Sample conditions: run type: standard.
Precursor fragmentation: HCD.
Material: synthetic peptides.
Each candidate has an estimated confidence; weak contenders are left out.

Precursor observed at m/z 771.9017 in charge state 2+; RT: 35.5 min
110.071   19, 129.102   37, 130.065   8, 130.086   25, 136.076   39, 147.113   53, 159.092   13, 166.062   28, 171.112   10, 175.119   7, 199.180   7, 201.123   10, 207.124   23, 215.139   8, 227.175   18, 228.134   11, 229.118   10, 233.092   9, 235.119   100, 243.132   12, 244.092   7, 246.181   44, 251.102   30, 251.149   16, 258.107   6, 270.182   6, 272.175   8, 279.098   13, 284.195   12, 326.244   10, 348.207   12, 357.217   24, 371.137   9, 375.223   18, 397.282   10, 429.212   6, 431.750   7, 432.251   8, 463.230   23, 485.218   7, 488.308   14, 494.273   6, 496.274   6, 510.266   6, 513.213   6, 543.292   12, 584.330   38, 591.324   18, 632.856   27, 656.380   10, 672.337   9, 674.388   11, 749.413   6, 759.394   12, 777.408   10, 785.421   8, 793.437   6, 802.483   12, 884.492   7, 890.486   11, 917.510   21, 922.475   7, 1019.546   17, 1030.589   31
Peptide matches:
1. YDPHLDKWIEVK (99%)
PTMs: none
Calculated mass: 1541.7878 Da
Precursor error: +0.7 ppm
Explained intensity: 72%
Backbone bonds with an ion: 10 of 11
Neutral mass: 1541.789 Da
Residues whose order the peaks leave open: Y1-D2
Marked peaks: imm. H 110.07, y1-H2O 129.10, y1-NH3 130.09, imm. Y 136.08, y1 147.11, imm. W 159.09, internal LD-CO 201.12, internal PH-CO 207.12, internal IE-CO 215.14, internal LD 229.12, internal PH 235.12, internal IE 243.13, y2 246.18, a2 251.10, internal HL 251.15, b2 279.10, y3-H2O 357.22, y3 375.22, internal WIE 429.21, internal DPHL 463.23, a4 485.22, y4 488.31, internal HLDK 494.27, b4 513.21, internal LDKW 543.29, y9²⁺ 584.33, internal PHLDK 591.32, y10²⁺ 632.86, y5-H2O 656.38, y5 674.39, internal PHLDKW 777.41, y6 802.48, y7 917.51, y8 1030.59